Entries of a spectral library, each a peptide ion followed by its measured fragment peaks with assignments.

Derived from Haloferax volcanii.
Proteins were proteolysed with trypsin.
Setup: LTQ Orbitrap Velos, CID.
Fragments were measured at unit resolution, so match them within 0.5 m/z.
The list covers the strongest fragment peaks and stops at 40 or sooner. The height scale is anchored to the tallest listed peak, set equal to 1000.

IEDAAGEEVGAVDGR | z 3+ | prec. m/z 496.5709
337.2  154 "y(7)++" | 347.1  315 "y(3)" | 397.2  95 | 408.3  110 "b(8)++" | 437.2  77 | 439.5  84 | 446.2  425 "y(4)" | 448.4  92 | 451.2  123 | 452.2  110
453.1  128 | 457.8  830 "b(9)++" | 466.0  108 | 467.0  104 | 469.2  96 | 474.4  120 | 478.4  613 | 479.3  606 | 480.2  105 | 482.0  205
484.4  191 | 485.1  200 | 486.3  476 "b(10)++" | 487.5  728 | 488.3  322 | 517.3  254 "y(5)" | 521.6  225 | 522.2  93 | 571.4  323 "b(12)++" | 574.3  1000 "y(6)"
575.4  202 "y(6) iso1" | 673.3  89 "y(7)" | 686.3  85 "b(7)" | 701.4  112 | 751.5  82 | 815.3  578 "b(8)" | 816.4  132 "b(8) iso1" | 914.5  109 "b(9)" | 971.5  147 "b(10)" | 1042.4  122 "b(11)"
Chance of being right: 99%

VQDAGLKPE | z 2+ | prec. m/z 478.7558
211.1  76 "b(2)-NH3" | 228.1  231 "b(2)" | 245.1  221 "y(2)" | 343.2  107 "b(3)" | 373.2  223 "y(3)" | 392.9  42 | 397.3  44 "b(4)-NH3" | 414.2  146 "b(4)" | 420.4  73 | 429.4  115 "y(8)++"
433.4  45 | 434.3  88 | 444.3  49 | 448.0  58 | 448.9  40 | 451.2  42 | 455.6  46 | 456.3  104 | 460.2  201 | 461.1  370
462.0  159 | 464.2  49 | 466.1  40 | 467.0  99 | 468.6  138 | 469.5  408 "p-H2O++" | 470.3  225 | 471.6  43 | 543.4  231 "y(5)" | 544.3  53 "y(5) iso1"
567.4  42 "b(6)-NH3" | 584.4  201 "b(6)" | 602.8  40 | 614.4  175 "y(6)" | 615.4  49 "y(6) iso1" | 662.4  83 | 712.5  206 "b(7)" | 713.4  64 "b(7) iso1" | 729.4  1000 "y(7)" | 730.4  240 "y(7) iso1"
Chance of being right: 99%

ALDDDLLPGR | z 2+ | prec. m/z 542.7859
202.2  70 | 329.2  853 "y(3)" | 415.3  77 "b(4)" | 441.4  68 | 442.3  393 "y(4)" | 455.3  94 | 456.3  86 | 466.0  109 | 483.3  80 | 484.2  116
486.5  77 | 498.4  80 | 507.2  73 "y(9)++" | 512.4  89 | 520.5  85 | 524.3  313 | 525.2  298 | 526.5  112 | 530.2  113 "b(5)" | 533.1  216
533.8  246 "p-H2O++" | 555.4  90 "y(5)" | 601.3  88 | 612.2  76 | 616.6  327 | 621.0  1000 | 625.3  70 "b(6)-H2O" | 627.5  109 | 628.5  164 | 629.5  94
643.2  259 "b(6)" | 654.0  68 | 670.2  132 "y(6)" | 683.0  96 | 701.9  71 | 735.7  137 | 738.5  109 "b(7)-H2O" | 756.3  602 "b(7)" | 785.5  84 "y(7)" | 900.5  274 "y(8)"
Chance of being right: 99%